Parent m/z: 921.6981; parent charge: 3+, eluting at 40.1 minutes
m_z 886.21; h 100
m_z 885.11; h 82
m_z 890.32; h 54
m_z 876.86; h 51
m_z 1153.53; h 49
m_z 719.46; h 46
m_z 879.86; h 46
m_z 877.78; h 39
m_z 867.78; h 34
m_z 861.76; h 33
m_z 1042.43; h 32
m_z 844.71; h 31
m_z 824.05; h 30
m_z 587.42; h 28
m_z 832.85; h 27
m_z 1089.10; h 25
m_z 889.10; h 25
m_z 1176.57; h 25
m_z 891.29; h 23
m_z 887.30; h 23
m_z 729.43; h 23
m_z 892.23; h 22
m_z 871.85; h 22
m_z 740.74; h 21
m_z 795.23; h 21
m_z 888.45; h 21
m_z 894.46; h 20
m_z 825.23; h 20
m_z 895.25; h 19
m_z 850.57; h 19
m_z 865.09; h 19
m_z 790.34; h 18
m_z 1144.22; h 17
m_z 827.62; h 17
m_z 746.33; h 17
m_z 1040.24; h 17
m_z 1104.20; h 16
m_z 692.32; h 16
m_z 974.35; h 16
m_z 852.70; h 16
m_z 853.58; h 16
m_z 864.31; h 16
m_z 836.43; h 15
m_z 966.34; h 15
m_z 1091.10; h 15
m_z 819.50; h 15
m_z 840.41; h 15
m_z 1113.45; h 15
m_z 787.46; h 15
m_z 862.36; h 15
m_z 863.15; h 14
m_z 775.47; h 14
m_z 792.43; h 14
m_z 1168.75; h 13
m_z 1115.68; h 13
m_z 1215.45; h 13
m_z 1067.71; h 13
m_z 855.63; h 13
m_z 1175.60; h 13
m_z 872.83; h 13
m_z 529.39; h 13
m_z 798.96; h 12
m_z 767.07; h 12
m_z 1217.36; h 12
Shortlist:
  DTLEGAGDTSEVMDTQAGS[Phospho]VDEENGR	fairly confident, 90%
Modified residues: phosphorylation on S19
Molecular formula: C104H168N31O53PS
Theoretical neutral mass: 2762.0862 Da
Mass error: -5.0 ppm
Backbone bonds with an ion: 8 of 25
Precursor neutral mass: 2762.072 Da
Residues whose order the peaks leave open: D1-A6, G7-E11, D14-Q16, S19-V20, D21-R26
Fragment assignments:
587.42,b6
719.46,y6
729.43,y13^2
844.71,y15^2
861.76,b17^2
890.32,b18^2
1042.43,y9
1089.10,y20^2
1113.45,y10
1175.60,b12

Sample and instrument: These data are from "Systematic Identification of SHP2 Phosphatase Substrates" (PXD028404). Biological source: Homo sapiens. EGF-stimulated HEK293 cells; tryptic digestion; phosphopeptides enriched by PolyMAC after immunoprecipitation, or by PT66 pY antibody plus PolyMAC for global analysis; LC-MS/MS on LTQ Orbitrap Velos; Proteome Discoverer 2.2. The sample: strain: HEK293 SHP2 knockout; material: cells; genotype: SHP2 C459S/D425A substrate-trapping mutant; treatment: EGF; extract: global, PT66 phosphotyrosine antibody and PolyMAC enrichment. The proteins had been digested by trypsin. Spectra from LTQ Orbitrap Velos, fragmentation method CID. Fragment tolerance: 0.5 m/z.